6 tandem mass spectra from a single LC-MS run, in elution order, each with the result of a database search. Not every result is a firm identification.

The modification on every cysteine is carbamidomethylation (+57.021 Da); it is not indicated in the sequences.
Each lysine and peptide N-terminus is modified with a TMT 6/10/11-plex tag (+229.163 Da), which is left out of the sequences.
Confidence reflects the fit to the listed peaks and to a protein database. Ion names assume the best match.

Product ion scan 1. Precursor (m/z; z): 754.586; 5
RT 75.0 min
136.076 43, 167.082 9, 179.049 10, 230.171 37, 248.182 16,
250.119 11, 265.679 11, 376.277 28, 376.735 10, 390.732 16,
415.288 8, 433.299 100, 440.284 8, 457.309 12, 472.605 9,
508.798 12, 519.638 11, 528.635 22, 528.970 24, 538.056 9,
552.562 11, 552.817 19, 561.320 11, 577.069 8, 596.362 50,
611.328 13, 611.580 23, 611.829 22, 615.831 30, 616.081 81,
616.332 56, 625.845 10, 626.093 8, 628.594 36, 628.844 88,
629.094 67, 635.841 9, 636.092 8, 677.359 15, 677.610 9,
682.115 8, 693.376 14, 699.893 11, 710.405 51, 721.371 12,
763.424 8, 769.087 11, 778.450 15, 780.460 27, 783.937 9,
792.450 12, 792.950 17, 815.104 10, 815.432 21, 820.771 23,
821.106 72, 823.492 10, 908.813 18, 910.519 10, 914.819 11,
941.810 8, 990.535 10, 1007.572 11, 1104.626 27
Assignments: 376.277 is y1+, 693.376 is y4+, 792.450 is y5+, 990.535 is y7+, 230.171 is tag ion
Proposed peptides:
#1 SSLLSAPSIASMFVPAPEEFTEEQPTVMADK at M+1	0.45
#2 SSLLSAPSIASMFVPAPEEFTEEQ(deam)PTVMADK	0.15
#3 none of these	0.40
Neutral mass: 3767.894 Da (M+1 peak)

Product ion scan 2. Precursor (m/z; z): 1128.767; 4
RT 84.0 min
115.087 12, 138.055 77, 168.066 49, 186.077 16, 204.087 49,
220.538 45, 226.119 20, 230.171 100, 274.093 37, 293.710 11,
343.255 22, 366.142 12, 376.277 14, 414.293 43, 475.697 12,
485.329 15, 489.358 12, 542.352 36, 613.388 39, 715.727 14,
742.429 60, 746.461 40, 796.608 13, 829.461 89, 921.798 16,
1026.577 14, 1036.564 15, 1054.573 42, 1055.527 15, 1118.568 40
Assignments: 376.277 is y1+, 489.358 is y2+, 746.461 is y4+, 1118.568 is y7+, 343.255 is b1+, 414.293 is b2+, 485.329 is b3+, 542.352 is b4+, 613.388 is b5+, 742.429 is b6+, 829.461 is b7+, 1054.573 is b9+, 1036.564 is b9-H2O+, 1026.577 is a9+, 226.119 is int. PQ, 230.171 is tag ion
Proposed peptides:
#1 LAAGAESPQPASGNS(ph)PSEDDRSKS(ph)APTS(ph)PCDQELK	0.10
#2 LAAGAESPQPAS(ph)GNS(ph)PSEDDRSKSAPTS(ph)PCDQELK	0.10
#3 LAAGAESPQPASGNS(ph)PSEDDRS(ph)KSAPTS(ph)PCDQELK	0.10
#4 LAAGAESPQPASGNS(ph)PS(ph)EDDRSKSAPTS(ph)PCDQELK	0.10
#5 none of these	0.60
Neutral mass: 4511.039 Da

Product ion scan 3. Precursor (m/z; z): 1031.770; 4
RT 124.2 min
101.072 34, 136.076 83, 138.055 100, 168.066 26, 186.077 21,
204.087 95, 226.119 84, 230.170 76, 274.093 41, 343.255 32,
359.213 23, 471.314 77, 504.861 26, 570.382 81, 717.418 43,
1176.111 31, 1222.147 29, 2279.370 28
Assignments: 343.255 is b1+, 471.314 is b2+, 570.382 is b3+, 717.418 is b4+, 101.072 is immonium Q, 136.076 is immonium Y, 230.170 is tag ion
Proposed peptides:
#1 LQVM(ox)IQPS(ph)EDIVRPEN(deam)GPEQPQAGSSASKEAYI	0.10
#2 LQVM(ox)IQPSEDIVRPENGPEQPQAGSSAS(ph)KEAYI at M+1	0.10
#3 LQVM(ox)IQPSEDIVRPENGPEQPQAGSS(ph)ASKEAYI at M+1	0.10
#4 LQVM(ox)IQPSEDIVRPENGPEQPQAGS(ph)SASKEAYI at M+1	0.10
#5 none of these	0.60
Neutral mass: 4123.051 Da

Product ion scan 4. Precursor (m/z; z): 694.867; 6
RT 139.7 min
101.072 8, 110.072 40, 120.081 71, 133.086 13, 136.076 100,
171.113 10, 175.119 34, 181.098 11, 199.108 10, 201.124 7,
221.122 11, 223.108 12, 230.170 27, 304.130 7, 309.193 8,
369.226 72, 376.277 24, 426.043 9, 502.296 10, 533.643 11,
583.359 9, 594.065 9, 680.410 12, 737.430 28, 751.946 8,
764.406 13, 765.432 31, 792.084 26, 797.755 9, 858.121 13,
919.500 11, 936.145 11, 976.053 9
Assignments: 175.119 is y1+, 369.226 is y3+, 583.359 is y5+, 680.410 is y6+, 737.430 is y7+, 502.296 is b5++, 765.432 is b11-H3PO4++, 976.053 is b15-H3PO4++, 171.113 is int. AV, 181.098 is int. TP-H2O, 199.108 is int. TP, 201.124 is int. LS, 110.072 is immonium H, 120.081 is immonium F, 136.076 is immonium Y, 230.170 is tag ion
Proposed peptides:
#1 SAEKELSSAVS(ph)PPNLHSDTPTFSYASLAGPTIPPR at M+1	0.55
#2 SAEKELSS(ph)AVSPPNLHSDTPTFSYASLAGPTIPPR at M+1	0.15
#3 SAEKELS(ph)SAVSPPNLHSDTPTFSYASLAGPTIPPR at M+1	0.15
#4 none of these	0.15
Neutral mass: 4163.158 Da (M+1 peak)

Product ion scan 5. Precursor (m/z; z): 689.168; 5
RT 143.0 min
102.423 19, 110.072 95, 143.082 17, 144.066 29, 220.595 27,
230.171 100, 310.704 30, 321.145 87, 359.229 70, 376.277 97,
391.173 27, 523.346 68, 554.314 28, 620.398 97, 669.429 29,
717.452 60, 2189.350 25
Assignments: 376.277 is y1+, 523.346 is y2+, 620.398 is y3+, 310.704 is y3++, 717.452 is y4+, 359.229 is y4++, 554.314 is b4-H3PO4+, 110.072 is immonium H, 230.171 is tag ion
Proposed peptides:
#1 SPAS(ph)PSHLTHFKPLTPDQDEPPFK at M+1	0.35
#2 S(ph)PASPSHLTHFKPLTPDQDEPPFK at M+1	0.20
#3 none of these	0.45
Neutral mass: 3440.804 Da (M+1 peak)

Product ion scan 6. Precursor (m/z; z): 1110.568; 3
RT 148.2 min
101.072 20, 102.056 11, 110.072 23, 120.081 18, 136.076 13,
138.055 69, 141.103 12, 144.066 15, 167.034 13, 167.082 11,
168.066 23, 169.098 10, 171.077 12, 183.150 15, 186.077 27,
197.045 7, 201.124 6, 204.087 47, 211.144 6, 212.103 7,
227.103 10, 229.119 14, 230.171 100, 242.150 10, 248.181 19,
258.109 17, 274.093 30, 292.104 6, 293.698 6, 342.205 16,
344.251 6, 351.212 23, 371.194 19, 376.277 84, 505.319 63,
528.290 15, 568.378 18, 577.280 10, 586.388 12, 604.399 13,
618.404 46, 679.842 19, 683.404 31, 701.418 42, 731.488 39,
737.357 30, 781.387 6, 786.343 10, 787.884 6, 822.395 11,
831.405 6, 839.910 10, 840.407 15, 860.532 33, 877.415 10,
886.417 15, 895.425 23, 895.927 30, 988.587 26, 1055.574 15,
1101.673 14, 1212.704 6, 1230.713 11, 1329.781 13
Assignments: 376.277 is y1+, 505.319 is y2+, 618.404 is y3+, 731.488 is y4+, 860.532 is y5+, 988.587 is y6+, 1101.673 is y7+, 1230.713 is y8+, 1329.781 is y9+, 586.388 is b3+, 293.698 is b3++, 701.418 is b4+, 351.212 is b4++, 577.280 is b8++, 786.343 is b12++, 1212.704 is y8-H2O+, 568.378 is b3-H2O+, 683.404 is b4-H2O+, 342.205 is b4-H2O++, 1055.574 is b8-H3PO4+, 528.290 is b8-H3PO4++, 679.842 is b11-H3PO4++, 737.357 is b12-H3PO4++, 787.884 is b13-H3PO4++, 831.405 is b14-H3PO4++, 895.425 is b15-H3PO4++, 201.124 is int. LS, 229.119 is int. ID, 242.150 is int. QI, 258.109 is int. QE, 371.194 is int. ELQ, 101.072 is immonium Q, 102.056 is immonium E, 230.171 is tag ion, 895.927 is b15-H3PO4++ iso1
Proposed peptides:
#1 RLSN(deam)GS(ph)IDSTDDTSQIVELQELLEK	0.90
Mods: deamidation on N4 and phosphorylation on S6
Formula: C132[13C]8H236N33[15N]2O55P
Bond coverage: 13 of 24
Neutral mass: 3328.682 Da
Order not shown by the fragments: R1-S3, G5-D8, S9-D12, T13-I16

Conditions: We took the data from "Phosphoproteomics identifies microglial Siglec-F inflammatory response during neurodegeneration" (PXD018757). Organism: Mus musculus. Experimental condition: method: TMT labelled, phosphopeptide enrichment, LC-MS/MS. enzyme=trypsin. The experiment used HCD for fragmentation.